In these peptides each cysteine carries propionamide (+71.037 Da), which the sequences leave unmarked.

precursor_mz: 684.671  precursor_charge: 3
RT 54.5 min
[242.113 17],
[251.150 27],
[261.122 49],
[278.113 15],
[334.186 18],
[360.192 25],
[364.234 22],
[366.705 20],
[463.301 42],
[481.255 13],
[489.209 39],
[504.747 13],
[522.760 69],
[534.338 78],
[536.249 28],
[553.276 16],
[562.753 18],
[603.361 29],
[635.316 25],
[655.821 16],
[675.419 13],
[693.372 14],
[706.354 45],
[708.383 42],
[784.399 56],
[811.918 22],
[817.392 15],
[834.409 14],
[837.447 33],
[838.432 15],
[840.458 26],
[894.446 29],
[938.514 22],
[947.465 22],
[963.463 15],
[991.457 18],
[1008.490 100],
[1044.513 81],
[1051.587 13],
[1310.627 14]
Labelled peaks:
y4: 489.209
y7: 784.399
y8: 947.465
y9: 1044.513
y9 2+: 522.760
b2: 251.150
b3: 364.234
b4: 463.301
b5: 534.338
b6: 708.383
b8: 894.446
b9: 1008.490
b9 2+: 504.747
b10 2+: 553.276
b9-NH3: 991.457
internal PY: 261.122
internal PVH: 334.186
internal PYV: 360.192
internal PVHF: 481.255
internal PYVPVH: 693.372
Candidates:
- HIIVACEGNPYVPVHFDA (99%)
Mods: only the fixed ones
Calculated monoisotopic mass: 2050.9935 Da
Explained intensity: 65%
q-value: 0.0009

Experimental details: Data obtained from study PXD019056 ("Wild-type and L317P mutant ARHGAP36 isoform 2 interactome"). Sample from Mus musculus. The study asks which proteins preferentially bind active ARHGAP36 isoform 2, a Gli-activating GAP-like protein. NIH-3T3 fibroblasts were retrovirally transduced with LAP-tagged wild-type or inactive L317P mutant ARHGAP36, and interactors were isolated by tandem affinity purification and compared by spectral counting. Recorded for this sample: strain: NIH-3T3; material: fibroblast cells; treatment: retroviral transduction of ARHGAP36-LAP; time: 24 hours after transduction; medium: DMEM with 10% calf serum; extract: LAP tandem affinity purification (anti-GFP and S-protein beads), on-bead digest. Proteins were proteolysed with trypsin.